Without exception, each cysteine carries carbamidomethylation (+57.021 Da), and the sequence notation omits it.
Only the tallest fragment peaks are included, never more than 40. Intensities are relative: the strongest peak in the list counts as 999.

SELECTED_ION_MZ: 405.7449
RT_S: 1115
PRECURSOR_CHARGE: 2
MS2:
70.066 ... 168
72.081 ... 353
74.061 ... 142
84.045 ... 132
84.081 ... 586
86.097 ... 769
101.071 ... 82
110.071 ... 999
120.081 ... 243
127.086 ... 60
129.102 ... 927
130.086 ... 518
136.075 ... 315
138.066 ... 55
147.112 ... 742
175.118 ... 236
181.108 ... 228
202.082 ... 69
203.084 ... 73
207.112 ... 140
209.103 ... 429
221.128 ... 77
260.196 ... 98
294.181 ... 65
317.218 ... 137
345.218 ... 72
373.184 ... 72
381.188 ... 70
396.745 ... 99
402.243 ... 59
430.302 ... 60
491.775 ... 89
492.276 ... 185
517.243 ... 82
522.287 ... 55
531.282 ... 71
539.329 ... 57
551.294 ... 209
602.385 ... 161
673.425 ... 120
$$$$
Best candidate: HATALGLK - 99%
Precursor mass error: -0.9 ppm | Bond coverage: 6 of 7 | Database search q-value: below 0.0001 | Protein: PurE domain-containing protein (100122105, A0A7M7G957) | Position in protein: 282-289 | Protein's organism: Nasonia vitripennis | Order taken from the database: T3-A4
Matched peaks: 110.071 [imm H], 129.102 [y1-H2O+], 86.097 [imm L/I], 147.112 [y1+], 84.081 [imm K-NH3], 130.086 [y1-NH3+], 209.103 [b2+], 181.108 [a2+], 551.294 [b6+], 602.385 [y6+], 74.061 [imm T], 317.218 [y3+], 673.425 [y7+], 260.196 [y2+], 381.188 [b4+], 430.302 [y4+]

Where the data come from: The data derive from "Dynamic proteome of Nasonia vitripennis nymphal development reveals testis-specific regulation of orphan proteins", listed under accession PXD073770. Species of origin: Nasonia vitripennis. The protein sample was treated with trypsin for digestion. Acquisition was done on Q Exactive HF.